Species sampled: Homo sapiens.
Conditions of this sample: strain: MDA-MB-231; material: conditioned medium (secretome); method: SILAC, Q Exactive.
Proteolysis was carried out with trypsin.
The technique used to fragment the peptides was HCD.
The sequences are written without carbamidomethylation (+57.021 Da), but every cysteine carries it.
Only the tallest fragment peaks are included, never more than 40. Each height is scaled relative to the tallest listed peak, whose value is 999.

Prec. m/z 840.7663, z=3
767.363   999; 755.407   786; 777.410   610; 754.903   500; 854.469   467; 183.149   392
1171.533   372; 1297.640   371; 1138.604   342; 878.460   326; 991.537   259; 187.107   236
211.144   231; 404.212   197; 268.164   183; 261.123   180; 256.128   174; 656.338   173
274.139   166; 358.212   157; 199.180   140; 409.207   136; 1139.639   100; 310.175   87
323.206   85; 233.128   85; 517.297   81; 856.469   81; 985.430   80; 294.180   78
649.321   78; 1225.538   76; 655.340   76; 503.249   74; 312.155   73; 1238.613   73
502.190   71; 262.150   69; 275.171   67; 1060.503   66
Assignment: SVSMPPKGDSGQPLFLTPYIEAGK as its M+1 isotope, probability 90%
Formula: C114H179N27O35S; Calculated monoisotopic mass: 2518.2778 Da; Share of listed intensity explained: 57%; Residues the ladder does not order: S1-V2, M4-Q12, P13-L14, P18-Y19, A22-K24
Ions assigned: int. PL-CO (183.149), b2 (187.107), int. PL (211.144), int. PY-CO (233.128), b3-H2O (256.128), int. PY (261.123), b3 (274.139), y3 (275.171), int. PPK (323.206), int. PLF (358.212), y4 (404.212), int. PYIE (503.249), y5 (517.297), b8-NH3 (767.363), y7 (777.410), y8 (878.460), y9 (991.537), y10 (1138.604), b12 (1171.533)